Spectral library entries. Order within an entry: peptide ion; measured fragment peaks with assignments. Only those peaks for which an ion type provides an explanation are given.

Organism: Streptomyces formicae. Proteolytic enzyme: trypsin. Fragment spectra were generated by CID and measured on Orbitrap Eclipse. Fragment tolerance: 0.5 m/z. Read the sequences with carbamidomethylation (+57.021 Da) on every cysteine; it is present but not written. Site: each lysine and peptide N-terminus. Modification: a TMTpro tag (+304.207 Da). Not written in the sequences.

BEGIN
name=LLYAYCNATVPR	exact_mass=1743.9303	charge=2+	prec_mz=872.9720
m/z (Th) & Int. & assignment \\
1214.54 & 9999 & y10 \\
1327.64 & 9840 & y11 \\
1051.49 & 5538 & y9 \\
418.27 & 4488 & b1 \\
531.37 & 4258 & b2 \\
980.50 & 3569 & y8 \\
863.95 & 3427 & prec-H2O(2+) \\
694.38 & 3134 & b3 \\
1328.51 & 2926 & y11 M+1 \\
765.46 & 2542 & b4 \\
817.37 & 2317 & y7 \\
1273.59 & 2271 & b8 \\
928.49 & 2044 & b5 \\
1455.72 & 1873 & b10-H2O \\
1215.58 & 1802 & y10 M+1 \\
390.30 & 1590 & a1 \\
END
Confidence: 0.99